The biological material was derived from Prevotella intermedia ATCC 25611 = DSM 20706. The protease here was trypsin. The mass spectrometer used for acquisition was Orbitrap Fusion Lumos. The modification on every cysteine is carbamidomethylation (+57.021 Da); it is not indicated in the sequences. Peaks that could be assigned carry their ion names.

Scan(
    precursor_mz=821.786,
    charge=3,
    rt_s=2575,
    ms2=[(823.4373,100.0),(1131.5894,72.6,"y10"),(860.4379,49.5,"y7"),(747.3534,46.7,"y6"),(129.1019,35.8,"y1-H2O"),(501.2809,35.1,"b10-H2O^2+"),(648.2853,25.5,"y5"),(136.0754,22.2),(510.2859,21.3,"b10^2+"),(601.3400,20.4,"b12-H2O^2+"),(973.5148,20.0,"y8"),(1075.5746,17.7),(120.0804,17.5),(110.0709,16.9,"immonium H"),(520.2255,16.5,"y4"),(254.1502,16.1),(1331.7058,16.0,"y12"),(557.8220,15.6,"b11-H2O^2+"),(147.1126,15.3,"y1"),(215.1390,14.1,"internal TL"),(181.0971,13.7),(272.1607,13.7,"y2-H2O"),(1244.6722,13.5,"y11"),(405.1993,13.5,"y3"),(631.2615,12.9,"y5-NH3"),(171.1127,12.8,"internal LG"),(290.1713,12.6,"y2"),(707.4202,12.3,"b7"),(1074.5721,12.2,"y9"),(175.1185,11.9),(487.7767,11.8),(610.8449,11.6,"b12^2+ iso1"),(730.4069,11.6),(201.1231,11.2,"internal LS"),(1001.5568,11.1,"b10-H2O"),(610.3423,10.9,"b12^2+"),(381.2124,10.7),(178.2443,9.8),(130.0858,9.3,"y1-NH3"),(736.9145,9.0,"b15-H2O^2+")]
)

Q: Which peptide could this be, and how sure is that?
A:
- KVHLSAANPTLSLGTILVQDDE[Methyl]K	high

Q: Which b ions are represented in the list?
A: b7, b10 and b12.

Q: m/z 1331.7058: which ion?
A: That peak, m/z 1331.7058, is y12: the last 12 residues (SLGTILVQDDEK), charge 1+.